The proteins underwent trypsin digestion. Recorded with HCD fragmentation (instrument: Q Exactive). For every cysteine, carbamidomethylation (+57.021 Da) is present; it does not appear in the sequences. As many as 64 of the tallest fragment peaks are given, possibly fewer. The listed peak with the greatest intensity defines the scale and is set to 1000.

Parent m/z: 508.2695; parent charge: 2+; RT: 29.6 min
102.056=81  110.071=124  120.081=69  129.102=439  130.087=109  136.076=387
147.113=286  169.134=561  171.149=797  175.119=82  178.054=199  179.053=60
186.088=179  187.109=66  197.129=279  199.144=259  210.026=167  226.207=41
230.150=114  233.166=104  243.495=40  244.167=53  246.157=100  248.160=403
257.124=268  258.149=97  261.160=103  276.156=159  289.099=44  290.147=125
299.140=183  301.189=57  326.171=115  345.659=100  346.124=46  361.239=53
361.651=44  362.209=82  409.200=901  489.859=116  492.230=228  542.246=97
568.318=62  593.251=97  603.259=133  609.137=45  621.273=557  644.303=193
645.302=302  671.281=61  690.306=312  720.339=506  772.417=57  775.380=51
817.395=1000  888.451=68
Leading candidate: VVPVESEEK
Confidence in the match: 99%
Close rivals: -
Molecular formula: C44H74N10O17
Theoretical neutral mass: 1014.5233 Da
Error: +1.1 ppm
Explained intensity: 58%
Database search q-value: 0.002
Order not shown by the fragments: S6-E7
Peak labels: 147.113: y(1), 276.156: y(2), 492.230: y(4), 621.273: y(5), 720.339: y(6), 817.395: y(7), 409.200: y(7)++, 199.144: b(2), 129.102: y(1)-H2O, 130.087: y(1)-NH3, 603.259: y(5)-H2O, 171.149: a(2), 169.134: internal-VP-CO, 197.129: internal-VP, 326.171: internal-PVE, 346.124: internal-ESE, 542.246: internal-PVESE, 102.056: Imm-E